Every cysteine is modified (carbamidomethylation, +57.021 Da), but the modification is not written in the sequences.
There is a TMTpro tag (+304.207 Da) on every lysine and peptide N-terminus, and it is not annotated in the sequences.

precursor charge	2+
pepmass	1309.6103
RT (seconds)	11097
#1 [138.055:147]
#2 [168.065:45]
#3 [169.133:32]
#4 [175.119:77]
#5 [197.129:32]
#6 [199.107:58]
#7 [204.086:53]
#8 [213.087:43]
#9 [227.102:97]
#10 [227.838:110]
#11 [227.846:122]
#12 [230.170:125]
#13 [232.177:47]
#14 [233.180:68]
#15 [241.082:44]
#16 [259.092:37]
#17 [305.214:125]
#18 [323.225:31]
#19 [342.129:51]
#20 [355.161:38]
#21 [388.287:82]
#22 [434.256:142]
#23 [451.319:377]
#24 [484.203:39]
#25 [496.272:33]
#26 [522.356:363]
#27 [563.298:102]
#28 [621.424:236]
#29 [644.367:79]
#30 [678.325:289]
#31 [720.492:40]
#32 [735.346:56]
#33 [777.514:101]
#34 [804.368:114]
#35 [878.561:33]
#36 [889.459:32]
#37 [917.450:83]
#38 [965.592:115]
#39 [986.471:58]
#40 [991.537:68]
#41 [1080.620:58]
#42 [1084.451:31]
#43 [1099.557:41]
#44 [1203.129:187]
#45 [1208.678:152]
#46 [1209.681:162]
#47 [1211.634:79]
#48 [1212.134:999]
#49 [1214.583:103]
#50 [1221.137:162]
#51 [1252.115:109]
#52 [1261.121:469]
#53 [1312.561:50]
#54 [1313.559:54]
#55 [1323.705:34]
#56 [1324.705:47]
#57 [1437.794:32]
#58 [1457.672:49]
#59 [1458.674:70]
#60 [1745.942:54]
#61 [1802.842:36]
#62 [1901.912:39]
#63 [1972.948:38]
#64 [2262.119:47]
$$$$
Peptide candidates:
1. EEDGS[Phospho]LS[Phospho]LDGADSTGVVAK (0.99)
Elemental formula: C91[13C]14H176N22[15N]4O46P2 | Error: +0.1 ppm | Explained intensity: 40% | Cleavages seen: 14 of 18 | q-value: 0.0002 | Source protein: Transcription intermediary factor 1-beta (TRIM28, Q13263) | Species: Homo sapiens | Precursor neutral mass: 2617.206 Da | Residues the ladder does not order: S5-L8, G10-A11
Marked peaks: 305.214 = tag ion, 434.256 = b1+, 451.319 = y1+, 522.356 = y2+, 563.298 = b2+, 621.424 = y3+, 678.325 = b3+, 720.492 = y4+, 735.346 = b4+, 777.514 = y5+, 804.368 = b5-H3PO4+, 878.561 = y6+, 917.450 = b6-H3PO4+, 965.592 = y7+, 1080.620 = y8+, 1084.451 = b7-H3PO4+, 1208.678 = y10+, 1209.681 = y10+ isotope, 1312.561 = b9-H3PO4+, 1313.559 = b9-H3PO4+ isotope, 1323.705 = y11+, 1324.705 = y11+ isotope

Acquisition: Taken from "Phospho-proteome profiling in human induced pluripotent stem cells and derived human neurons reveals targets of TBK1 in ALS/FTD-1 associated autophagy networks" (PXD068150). Organism of origin: Homo sapiens. Sample conditions: method: TMTpro 18-plex, Orbitrap HCD MS2. Protease for the digest: trypsin. Fragment ions were generated by HCD.